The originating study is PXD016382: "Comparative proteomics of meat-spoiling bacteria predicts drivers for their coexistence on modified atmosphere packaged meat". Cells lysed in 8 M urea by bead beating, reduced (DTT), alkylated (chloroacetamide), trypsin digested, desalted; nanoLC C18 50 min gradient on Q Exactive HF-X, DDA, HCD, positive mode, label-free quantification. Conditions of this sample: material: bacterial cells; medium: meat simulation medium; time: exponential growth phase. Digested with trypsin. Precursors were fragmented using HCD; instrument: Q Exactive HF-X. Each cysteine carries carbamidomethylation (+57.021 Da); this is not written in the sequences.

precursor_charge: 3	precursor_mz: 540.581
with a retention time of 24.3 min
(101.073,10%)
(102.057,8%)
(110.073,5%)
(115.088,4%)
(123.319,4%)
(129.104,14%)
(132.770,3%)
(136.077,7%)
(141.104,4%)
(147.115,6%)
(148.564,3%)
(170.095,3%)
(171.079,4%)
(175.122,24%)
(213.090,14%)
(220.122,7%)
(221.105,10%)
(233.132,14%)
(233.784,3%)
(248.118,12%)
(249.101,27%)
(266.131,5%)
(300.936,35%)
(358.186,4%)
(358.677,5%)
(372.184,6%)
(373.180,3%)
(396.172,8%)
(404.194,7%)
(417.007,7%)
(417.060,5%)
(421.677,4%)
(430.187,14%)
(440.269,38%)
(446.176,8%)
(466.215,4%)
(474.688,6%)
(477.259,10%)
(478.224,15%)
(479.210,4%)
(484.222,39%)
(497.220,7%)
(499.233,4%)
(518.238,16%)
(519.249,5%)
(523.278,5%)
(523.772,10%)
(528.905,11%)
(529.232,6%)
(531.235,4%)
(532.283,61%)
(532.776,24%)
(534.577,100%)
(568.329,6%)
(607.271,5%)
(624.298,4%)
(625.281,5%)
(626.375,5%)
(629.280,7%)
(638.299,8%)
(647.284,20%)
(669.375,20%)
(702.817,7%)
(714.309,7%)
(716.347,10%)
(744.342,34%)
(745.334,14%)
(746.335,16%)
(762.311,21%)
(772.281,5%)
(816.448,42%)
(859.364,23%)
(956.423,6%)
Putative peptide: QSERPYPDENNDR
Est. probability: 99%
PTMs: none
Monoisotopic mass: 1618.6972 Da
Bonds covered: 9 of 12
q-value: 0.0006
Protein's organism: Carnobacterium maltaromaticum
Residues whose order the peaks leave open: R4-Y6, N11-D12
Interpreted peaks: 101.073 is a1; 102.057 is immonium E; 136.077 is immonium Y; 175.122 is y1; 213.090 is int(PD); 372.184 is b6-H2O++; 404.194 is y3; 421.677 is y7-NH3++; 430.187 is y7++; 478.224 is b8-H2O++; 484.222 is b4-NH3; 518.238 is y4; 534.577 is precursor-H2O+++; 638.299 is y10++; 647.284 is y5; 702.817 is y11++; 714.309 is b12-H2O++; 744.342 is b6-NH3; 746.335 is y12++; 762.311 is y6; 859.364 is y7; 956.423 is b8-NH3
Probably co-isolated: QHFTQPPAR, charge 2, m/z 541.29; its peaks: 440.269 is y4; 568.329 is y5; 669.375 is y6; 816.448 is y7